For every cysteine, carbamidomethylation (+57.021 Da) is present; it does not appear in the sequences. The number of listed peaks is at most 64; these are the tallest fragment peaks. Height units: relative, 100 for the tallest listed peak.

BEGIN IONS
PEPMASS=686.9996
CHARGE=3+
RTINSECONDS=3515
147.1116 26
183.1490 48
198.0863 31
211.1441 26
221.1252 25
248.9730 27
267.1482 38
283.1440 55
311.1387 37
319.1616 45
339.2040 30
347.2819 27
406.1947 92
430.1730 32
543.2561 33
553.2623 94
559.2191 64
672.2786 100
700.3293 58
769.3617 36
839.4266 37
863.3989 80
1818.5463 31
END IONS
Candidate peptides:
  IPATCEPIQSVYFFSGDK (99%)
Modifications: only the fixed ones
Matched intensity: 70%
Bond coverage: 9 of 17
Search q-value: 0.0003
Protein: Aa1018 (Vtn, Q7TQ11)
Order not shown by the fragments: I1-P2, A3-C5, E6-P7, I8-V11, G16-D17
Fragment matches: 147.1116 -> y1 | 183.1490 -> a2 | 211.1441 -> b2 | 283.1440 -> int YF-CO | 311.1387 -> int YF | 319.1616 -> y3 | 339.2040 -> int PIQ | 406.1947 -> y4 | 430.1730 -> int PATC | 543.2561 -> b5 | 553.2623 -> y5 | 559.2191 -> int PATCE | 700.3293 -> y6 | 769.3617 -> b7 | 863.3989 -> y7

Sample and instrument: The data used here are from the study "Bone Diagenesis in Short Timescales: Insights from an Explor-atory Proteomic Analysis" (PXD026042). The sample was sourced from Rattus rattus. Conditions of this sample: material: limb bone; extract: acid-insoluble guanidine hydrochloride extract. The digestion used trypsin. Data acquired on Q Exactive HF.